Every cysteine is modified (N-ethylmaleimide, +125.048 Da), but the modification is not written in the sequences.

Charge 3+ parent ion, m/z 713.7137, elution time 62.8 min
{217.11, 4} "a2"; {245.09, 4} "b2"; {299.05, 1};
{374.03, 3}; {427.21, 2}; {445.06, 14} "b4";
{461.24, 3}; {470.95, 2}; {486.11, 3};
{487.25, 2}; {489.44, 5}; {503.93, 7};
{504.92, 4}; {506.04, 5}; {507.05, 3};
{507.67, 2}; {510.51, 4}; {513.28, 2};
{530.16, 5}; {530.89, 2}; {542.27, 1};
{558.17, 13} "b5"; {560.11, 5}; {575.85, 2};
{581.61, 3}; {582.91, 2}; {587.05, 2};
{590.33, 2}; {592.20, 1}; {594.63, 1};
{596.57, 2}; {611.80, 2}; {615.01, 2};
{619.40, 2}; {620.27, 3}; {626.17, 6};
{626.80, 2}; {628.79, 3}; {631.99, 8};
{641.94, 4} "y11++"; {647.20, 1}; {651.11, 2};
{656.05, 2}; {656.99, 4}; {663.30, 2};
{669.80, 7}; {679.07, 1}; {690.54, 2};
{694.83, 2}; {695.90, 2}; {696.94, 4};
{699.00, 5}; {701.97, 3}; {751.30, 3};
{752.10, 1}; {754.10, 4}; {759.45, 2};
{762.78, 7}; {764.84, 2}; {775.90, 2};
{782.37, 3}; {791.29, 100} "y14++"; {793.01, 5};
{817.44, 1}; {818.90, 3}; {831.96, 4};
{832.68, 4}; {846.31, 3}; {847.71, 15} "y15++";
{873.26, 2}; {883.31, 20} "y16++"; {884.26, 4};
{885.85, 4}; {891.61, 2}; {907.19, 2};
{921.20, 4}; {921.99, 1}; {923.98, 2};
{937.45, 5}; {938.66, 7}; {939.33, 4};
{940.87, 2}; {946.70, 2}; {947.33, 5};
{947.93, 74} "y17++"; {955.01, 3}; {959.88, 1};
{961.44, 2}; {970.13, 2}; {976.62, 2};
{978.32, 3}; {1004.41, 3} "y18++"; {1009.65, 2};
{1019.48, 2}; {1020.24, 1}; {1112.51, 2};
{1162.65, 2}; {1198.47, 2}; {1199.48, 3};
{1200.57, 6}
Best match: MIEAIGNQYVVARPVYSTK (prob. 99%)
Precursor mass error: -0.1 ppm
Share of listed intensity explained: 49%
Bond coverage: 6 of 18
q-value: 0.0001
Taxon: Mus musculus
Neutral mass: 2138.119 Da
Stretches of unproven order: G6-Q8, Y9-K19

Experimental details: Digestion protease: trypsin. Fragmentation by CID; spectra measured on Orbitrap Fusion Lumos. Fragment tolerance: 0.5 m/z.